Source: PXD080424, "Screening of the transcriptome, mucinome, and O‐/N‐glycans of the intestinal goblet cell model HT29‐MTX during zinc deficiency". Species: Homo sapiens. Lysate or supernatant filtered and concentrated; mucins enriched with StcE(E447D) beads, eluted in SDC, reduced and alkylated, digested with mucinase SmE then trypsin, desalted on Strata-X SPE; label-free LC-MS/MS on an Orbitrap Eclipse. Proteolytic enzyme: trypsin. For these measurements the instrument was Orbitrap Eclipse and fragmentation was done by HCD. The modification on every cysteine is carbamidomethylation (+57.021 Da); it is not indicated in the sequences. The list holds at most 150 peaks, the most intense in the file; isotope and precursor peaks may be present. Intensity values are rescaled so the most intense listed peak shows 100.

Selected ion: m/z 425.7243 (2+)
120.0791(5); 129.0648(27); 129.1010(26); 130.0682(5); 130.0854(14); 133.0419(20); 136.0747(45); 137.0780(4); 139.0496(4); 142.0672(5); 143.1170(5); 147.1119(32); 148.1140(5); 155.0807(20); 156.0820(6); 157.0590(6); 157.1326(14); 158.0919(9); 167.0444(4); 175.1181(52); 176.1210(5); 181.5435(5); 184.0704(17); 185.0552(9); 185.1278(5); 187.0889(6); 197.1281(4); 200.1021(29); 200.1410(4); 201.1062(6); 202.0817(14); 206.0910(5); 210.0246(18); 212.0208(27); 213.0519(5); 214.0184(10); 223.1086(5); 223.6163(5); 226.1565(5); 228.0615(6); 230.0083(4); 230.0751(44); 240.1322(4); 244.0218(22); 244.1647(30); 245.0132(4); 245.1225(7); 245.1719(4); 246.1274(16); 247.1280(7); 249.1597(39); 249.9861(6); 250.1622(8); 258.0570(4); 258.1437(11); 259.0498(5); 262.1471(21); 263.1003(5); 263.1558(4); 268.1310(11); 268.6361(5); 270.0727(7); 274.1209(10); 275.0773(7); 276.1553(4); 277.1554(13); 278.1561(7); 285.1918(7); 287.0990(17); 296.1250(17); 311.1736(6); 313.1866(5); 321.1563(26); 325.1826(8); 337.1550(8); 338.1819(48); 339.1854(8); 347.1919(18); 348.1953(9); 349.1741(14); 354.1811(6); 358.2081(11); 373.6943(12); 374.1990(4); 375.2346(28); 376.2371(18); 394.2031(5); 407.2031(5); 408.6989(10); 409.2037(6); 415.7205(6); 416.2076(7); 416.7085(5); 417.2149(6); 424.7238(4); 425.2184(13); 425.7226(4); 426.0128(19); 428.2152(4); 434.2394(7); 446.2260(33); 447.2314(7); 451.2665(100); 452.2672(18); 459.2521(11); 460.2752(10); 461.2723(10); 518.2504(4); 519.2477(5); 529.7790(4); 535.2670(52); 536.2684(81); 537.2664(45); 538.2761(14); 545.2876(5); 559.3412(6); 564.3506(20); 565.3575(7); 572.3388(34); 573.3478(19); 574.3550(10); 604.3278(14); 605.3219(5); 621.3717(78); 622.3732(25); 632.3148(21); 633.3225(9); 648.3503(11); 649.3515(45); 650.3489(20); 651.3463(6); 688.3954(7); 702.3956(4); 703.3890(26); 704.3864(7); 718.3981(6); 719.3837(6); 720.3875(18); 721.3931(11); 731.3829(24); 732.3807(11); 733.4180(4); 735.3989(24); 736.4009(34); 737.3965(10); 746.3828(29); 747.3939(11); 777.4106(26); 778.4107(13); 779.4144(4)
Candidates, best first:
1. NDGIIYR | confident
Modifications: none | Mass error: -0.5 ppm | Cleavages seen: 6 of 6 | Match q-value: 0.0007 | Protein's organism: Homo sapiens | Precursor neutral mass: 849.434 Da | Order not fixed by the main ion series: none
Peak annotations:
ion	m/z
y1	175.1181
y2	338.1819
y3	451.2665
y4	564.3506
y5	621.3717
y6	736.4009
b2	230.0751
b3	287.0990
y1-NH3	158.0919
y2-NH3	321.1563
y3-NH3	434.2394
b2-NH3	213.0519
b3-NH3	270.0727
a2	202.0817
p++	425.7226
immonium Y	136.0747
immonium Y 13C	137.0780
y1 13C	176.1210
y2 13C	339.1854
y3 13C	452.2672
y4 13C	565.3575
y5 13C	622.3732
Probable co-eluting peptide: AGALCLSR, charge 2, m/z 424.23; its peaks: b2 129.0648, b3 200.1021, b4 313.1866, y3 375.2346, y4 535.2670, y5 648.3503, y6 719.3837